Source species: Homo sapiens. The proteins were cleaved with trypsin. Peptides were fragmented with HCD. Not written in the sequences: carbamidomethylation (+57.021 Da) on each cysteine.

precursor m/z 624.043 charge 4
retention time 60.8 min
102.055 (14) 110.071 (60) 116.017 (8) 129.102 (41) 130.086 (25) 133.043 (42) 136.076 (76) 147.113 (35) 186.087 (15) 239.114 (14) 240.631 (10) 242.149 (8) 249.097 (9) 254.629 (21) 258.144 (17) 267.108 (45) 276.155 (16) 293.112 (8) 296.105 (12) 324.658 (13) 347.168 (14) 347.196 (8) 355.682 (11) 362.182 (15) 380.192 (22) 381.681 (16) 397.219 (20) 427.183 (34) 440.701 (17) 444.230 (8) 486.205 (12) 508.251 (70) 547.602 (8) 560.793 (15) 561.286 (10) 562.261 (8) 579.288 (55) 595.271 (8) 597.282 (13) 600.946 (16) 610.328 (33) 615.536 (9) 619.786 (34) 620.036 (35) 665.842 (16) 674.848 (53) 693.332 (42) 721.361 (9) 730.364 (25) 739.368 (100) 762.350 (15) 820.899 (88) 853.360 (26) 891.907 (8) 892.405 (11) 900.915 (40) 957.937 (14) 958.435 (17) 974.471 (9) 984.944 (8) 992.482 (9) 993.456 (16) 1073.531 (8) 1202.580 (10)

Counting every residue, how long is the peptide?
Length: 20 residues.

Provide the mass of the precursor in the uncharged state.
Mass (neutral) 2492.143 Da, computed as (m/z − 1.00728) × 4.

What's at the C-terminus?
The residue is lysine (K).

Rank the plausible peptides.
{"HELQANCYEEVKDRCTLAEK": "99%"}

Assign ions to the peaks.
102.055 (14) [Imm-E] 110.071 (60) [Imm-H] 116.017 (8) [?] 129.102 (41) [y1-H2O+] 130.086 (25) [y1-NH3+] 133.043 (42) [Imm-C(cam)] 136.076 (76) [Imm-Y] 147.113 (35) [y1+] 186.087 (15) [internal AN] 239.114 (14) [a2+] 240.631 (10) [?] 242.149 (8) [internal LQ] 249.097 (9) [b2-H2O+] 254.629 (21) [b4++] 258.144 (17) [y2-H2O+] 267.108 (45) [b2+] 276.155 (16) [y2+] 293.112 (8) [internal YE] 296.105 (12) [?] 324.658 (13) [?] 347.168 (14) [b6++] 347.196 (8) [y3+] 355.682 (11) [?] 362.182 (15) [b3-H2O+] 380.192 (22) [b3+] 381.681 (16) [?] 397.219 (20) [?] 427.183 (34) [b7++] 440.701 (17) [?] 444.230 (8) [?] 486.205 (12) [?] 508.251 (70) [b4+] 547.602 (8) [y13+++] 560.793 (15) [y9++] 561.286 (10) [?] 562.261 (8) [b5-NH3+] 579.288 (55) [b5+] 595.271 (8) [?] 597.282 (13) [?] 600.946 (16) [y14+++] 610.328 (33) [y10++] 615.536 (9) [?] 619.786 (34) [precursor-NH3++++] 620.036 (35) [precursor-NH3++++ isotope] 665.842 (16) [y11-H2O++] 674.848 (53) [y11++] 693.332 (42) [b6+] 721.361 (9) [?] 730.364 (25) [y12-H2O++] 739.368 (100) [y12++] 762.350 (15) [?] 820.899 (88) [y13++] 853.360 (26) [b7+] 891.907 (8) [y14-H2O++] 892.405 (11) [y14-NH3++] 900.915 (40) [y14++] 957.937 (14) [y15++] 958.435 (17) [y15++ isotope] 974.471 (9) [y8-H2O+] 984.944 (8) [y16-NH3++] 992.482 (9) [y8+] 993.456 (16) [y16++] 1073.531 (8) [?] 1202.580 (10) [?]

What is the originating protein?
Cofilin-1 (CFL1, P23528), residues 133 to 152.

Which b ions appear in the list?
b2, b3, b4, b5, b6 and b7.